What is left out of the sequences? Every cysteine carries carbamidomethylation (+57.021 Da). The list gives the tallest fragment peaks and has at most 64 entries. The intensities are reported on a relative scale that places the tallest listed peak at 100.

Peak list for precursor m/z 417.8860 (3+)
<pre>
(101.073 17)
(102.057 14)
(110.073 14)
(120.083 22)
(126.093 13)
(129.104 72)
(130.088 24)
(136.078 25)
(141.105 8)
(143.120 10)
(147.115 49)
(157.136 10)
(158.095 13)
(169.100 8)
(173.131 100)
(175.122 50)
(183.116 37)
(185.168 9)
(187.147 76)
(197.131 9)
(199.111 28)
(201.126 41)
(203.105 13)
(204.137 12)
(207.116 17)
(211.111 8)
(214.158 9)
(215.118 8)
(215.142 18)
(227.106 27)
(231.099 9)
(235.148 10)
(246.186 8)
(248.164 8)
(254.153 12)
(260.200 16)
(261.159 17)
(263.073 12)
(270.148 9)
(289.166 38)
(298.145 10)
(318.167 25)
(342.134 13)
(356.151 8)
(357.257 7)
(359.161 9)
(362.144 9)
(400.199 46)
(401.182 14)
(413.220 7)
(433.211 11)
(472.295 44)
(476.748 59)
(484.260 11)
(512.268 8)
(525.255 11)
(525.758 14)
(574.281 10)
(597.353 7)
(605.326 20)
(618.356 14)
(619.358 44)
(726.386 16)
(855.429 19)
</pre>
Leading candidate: EVAPEELAHEK
Match confidence: 0.99
Elemental formula: C54H86N14O20
Monoisotopic mass: 1250.6143 Da
Share of listed intensity explained: 30%
Backbone bonds with an ion: 7 of 10
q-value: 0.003
Source protein: Elongation factor Ts (tsf, A0A1D2K631)
Protein positions: 197-207
Observed mass: 1250.636 Da
Cleavage: one end was not made by the enzyme
Order not shown by the fragments: E1-V2, E6-L7, H9-E10
Assignments: y1 = 147.115, y3 = 413.220, y3²⁺ = 207.116, y4 = 484.260, y6 = 726.386, y7 = 855.429, y8²⁺ = 476.748, y8³⁺ = 318.167, y9²⁺ = 512.268, y1-H2O = 129.104, y1-NH3 = 130.088, b2-H2O = 211.111, a1 = 102.057, a2 = 201.126, int APE = 298.145, int PEE = 356.151, imm. H = 110.073

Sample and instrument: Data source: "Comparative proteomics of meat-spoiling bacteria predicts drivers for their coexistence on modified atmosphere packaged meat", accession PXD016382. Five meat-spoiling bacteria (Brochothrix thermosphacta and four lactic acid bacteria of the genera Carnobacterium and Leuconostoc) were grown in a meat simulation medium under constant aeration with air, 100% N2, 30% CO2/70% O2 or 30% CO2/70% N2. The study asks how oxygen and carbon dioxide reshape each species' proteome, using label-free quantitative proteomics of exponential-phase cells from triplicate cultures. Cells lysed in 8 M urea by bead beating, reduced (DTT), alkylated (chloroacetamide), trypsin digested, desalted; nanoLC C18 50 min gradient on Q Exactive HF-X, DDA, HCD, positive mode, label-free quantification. Recorded for this sample: material: bacterial cells; medium: meat simulation medium; time: exponential growth phase. Digestion of the proteins employed trypsin. The spectra come from Q Exactive HF-X, and fragmentation was by HCD.